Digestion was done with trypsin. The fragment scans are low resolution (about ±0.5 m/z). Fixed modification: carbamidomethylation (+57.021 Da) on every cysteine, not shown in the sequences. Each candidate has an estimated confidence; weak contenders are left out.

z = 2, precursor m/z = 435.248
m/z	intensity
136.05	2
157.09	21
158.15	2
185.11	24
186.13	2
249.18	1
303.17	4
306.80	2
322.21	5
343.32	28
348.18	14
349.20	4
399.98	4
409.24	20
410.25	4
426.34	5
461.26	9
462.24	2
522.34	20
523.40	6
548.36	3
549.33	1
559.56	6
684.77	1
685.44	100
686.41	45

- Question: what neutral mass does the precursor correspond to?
  868.481 Da, found by subtracting 1.00728 from the m/z and multiplying the difference by 2.

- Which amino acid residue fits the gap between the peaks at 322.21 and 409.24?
  The observed gap, 87.03, agrees with the residue mass of serine (S), 87.03.

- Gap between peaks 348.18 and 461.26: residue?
  For a gap of 113.08, the match is leucine or isoleucine (L/I), with residue mass 113.08.

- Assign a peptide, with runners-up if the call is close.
  AIYISFR (firm, 99%)

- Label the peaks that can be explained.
  136.05 [Y immonium], 157.09 [y1-H2O+ or a2+], 185.11 [b2+], 322.21 [y2+], 343.32 [y5++], 348.18 [b3+], 399.98 [y6++], 409.24 [y3+], 410.25 [y3+ iso1], 426.34 [p-H2O++], 461.26 [b4+], 462.24 [b4+ iso1], 522.34 [y4+], 523.40 [y4+ iso1], 548.36 [b5+], 549.33 [b5+ iso1], 685.44 [y5+], 686.41 [y5+ iso1]